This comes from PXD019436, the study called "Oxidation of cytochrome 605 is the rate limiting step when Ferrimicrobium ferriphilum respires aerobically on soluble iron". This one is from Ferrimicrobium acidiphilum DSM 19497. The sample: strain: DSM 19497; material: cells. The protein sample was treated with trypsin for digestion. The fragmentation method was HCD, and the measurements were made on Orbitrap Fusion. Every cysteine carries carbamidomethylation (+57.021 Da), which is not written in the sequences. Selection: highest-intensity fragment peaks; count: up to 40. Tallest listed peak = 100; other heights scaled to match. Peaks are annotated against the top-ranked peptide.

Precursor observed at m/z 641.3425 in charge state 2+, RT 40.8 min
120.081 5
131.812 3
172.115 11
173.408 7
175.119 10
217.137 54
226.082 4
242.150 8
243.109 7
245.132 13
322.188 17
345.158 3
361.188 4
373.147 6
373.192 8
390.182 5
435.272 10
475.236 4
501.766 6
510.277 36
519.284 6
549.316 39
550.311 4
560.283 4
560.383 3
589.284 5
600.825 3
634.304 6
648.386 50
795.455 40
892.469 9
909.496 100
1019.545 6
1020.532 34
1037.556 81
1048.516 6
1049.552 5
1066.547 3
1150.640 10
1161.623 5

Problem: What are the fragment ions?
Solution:
- 175.119: y(1)
- 322.188: y(2)
- 435.272: y(3)
- 549.316: y(4)
- 648.386: y(5)
- 795.455: y(6)
- 909.496: y(7)
- 1037.556: y(8)
- 519.284: y(8)++
- 1150.640: y(9)
- 245.132: b(2)
- 373.192: b(3)
- 634.304: b(5)
- 892.469: y(7)-NH3
- 1020.532: y(8)-NH3
- 217.137: a(2)
- 242.150: int LQ
- 243.109: int QN
- 361.188: int NFV
- 390.182: int QNF
- 120.081: imm. F

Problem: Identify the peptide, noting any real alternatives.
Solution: MLQNFVNIFR [very strong]